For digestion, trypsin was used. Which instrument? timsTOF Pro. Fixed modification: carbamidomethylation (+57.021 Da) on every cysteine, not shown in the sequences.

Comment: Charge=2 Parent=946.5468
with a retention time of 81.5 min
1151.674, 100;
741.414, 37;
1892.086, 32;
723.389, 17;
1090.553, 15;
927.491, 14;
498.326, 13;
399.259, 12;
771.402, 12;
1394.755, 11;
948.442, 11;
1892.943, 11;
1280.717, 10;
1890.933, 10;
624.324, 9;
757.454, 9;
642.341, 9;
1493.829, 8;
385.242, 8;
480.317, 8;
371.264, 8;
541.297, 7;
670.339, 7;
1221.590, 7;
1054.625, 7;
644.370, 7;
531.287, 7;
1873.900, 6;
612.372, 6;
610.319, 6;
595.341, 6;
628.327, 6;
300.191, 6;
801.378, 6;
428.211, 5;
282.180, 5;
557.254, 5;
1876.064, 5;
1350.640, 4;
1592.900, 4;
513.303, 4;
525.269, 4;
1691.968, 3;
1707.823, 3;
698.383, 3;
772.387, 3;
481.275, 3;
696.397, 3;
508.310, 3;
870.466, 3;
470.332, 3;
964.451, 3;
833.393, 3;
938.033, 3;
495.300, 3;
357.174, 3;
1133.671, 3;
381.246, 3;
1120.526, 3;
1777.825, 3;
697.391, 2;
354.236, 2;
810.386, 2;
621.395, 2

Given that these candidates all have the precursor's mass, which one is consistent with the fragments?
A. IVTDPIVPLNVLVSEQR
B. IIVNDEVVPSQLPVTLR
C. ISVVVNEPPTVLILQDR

The peptide is ISVVVNEPPTVLILQDR (C). Number of matched b and y ions: 0 for A, 0 for B and 15 for C.

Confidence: near certain
Fragment annotation: 1151.674 -> y10, 741.414 -> b7, 1892.086 -> p, 498.326 -> b5, 399.259 -> b4, 1394.755 -> y12, 1280.717 -> y11, 757.454 -> y6, 1493.829 -> y13, 385.242 -> internal SVVV, 480.317 -> b5-H2O, 371.264 -> a4, 1054.625 -> y9, 644.370 -> y5, 531.287 -> y4, 612.372 -> b6, 595.341 -> b6-NH3, 300.191 -> b3, 282.180 -> b3-H2O, 1592.900 -> y14, 1691.968 -> y15, 508.310 -> internal PPTVL, 470.332 -> a5, 938.033 -> p-NH3++, 357.174 -> internal LQD, 1133.671 -> y10-H2O, 381.246 -> b4-H2O, 621.395 -> internal PPTVLI
Probable co-eluting peptide: IAQDLEMYGVNYFSIK [z=2] - 428.211 -> b4, 541.297 -> b5, 670.339 -> b6, 771.402 -> y6, 801.378 -> b7, 870.466 -> y7, 927.491 -> y8, 1090.553 -> y9, 1120.526 -> b10, 1221.590 -> y10, 1350.640 -> y11